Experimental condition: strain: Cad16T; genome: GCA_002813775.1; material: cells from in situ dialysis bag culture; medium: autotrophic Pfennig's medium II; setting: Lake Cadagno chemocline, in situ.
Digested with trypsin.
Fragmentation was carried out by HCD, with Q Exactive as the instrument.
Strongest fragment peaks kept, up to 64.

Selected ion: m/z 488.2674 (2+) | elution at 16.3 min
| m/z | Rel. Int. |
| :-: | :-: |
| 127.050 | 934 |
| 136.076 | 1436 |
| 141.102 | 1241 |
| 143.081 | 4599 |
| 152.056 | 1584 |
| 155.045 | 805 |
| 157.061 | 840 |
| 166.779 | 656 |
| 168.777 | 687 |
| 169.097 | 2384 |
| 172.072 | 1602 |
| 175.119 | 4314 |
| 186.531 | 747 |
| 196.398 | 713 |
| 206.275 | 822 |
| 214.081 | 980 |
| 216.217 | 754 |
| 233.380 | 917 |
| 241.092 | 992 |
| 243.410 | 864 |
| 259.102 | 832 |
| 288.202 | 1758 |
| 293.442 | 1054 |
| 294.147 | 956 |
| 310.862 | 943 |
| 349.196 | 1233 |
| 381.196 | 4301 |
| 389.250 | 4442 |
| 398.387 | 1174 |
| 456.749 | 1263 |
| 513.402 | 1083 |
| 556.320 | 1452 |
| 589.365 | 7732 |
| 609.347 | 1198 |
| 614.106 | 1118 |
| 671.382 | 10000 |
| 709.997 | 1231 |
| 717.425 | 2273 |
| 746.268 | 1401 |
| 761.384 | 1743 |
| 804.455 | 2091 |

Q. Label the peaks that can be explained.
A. {"175.119": "y1 +R", "288.202": "y2 +L", "389.250": "y3 +T", "589.365": "y5 +TV", "717.425": "y6 +Q", "804.455": "y7 +S", "172.072": "b2 +GN", "259.102": "b3 +S", "155.045": "b2-NH3", "241.092": "b3-H2O"}

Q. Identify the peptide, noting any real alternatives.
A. GNSQTVTLR (confidence 99%)

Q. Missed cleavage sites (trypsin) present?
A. No, none.

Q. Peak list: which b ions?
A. b2 and b3.